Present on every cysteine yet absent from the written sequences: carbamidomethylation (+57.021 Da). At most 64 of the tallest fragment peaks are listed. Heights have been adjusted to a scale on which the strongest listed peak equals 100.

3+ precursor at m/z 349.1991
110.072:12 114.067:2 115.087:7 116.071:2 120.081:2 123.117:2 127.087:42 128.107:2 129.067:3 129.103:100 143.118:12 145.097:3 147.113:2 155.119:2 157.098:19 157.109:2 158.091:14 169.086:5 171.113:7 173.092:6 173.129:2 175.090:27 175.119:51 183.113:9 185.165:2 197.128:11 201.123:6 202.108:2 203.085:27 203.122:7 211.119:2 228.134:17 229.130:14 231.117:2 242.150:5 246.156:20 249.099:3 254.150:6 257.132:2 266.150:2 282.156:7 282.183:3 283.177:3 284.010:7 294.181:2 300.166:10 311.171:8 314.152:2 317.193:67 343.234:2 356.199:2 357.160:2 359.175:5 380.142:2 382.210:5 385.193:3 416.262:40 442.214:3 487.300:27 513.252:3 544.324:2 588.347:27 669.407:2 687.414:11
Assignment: GVAMVTAVAAR
Confidence in the match: firm
Chemical formula: C44H80N14O13S
Error: +0.4 ppm
Explained intensity: 76%
Cleavages seen: 9 of 10
Protein: Hexokinase-3 (HK3, P52790)
Protein's organism: Homo sapiens
Measured neutral mass: 1044.575 Da
Order not shown by the fragments: G1-V2
Labelled peaks: 129.103 -> a2 | 317.193 -> y3 | 175.119 -> y1 | 416.262 -> y4 | 588.347 -> y6 | 203.085 -> int AM | 175.090 -> int AM-CO | 487.300 -> y5 | 246.156 -> y2 | 157.098 -> b2 | 228.134 -> b3 | 158.091 -> y1-NH3 | 229.130 -> y2-NH3 | 143.118 -> int VA-CO | 687.414 -> y7 | 300.166 -> y3-NH3 | 183.113 -> int VT-H2O | 171.113 -> int VA | 203.122 -> int MV-CO | 173.092 -> int TA | 201.123 -> int VT | 359.175 -> b4 | 242.150 -> int AVA | 145.097 -> int TA-CO | 173.129 -> int VT-CO | 669.407 -> y7-H2O | 157.109 -> y1-H2O | 231.117 -> int MV

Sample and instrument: In terms of species, the sample is from Homo sapiens. Peptides were produced with trypsin as the protease. MS/MS fragmentation: HCD.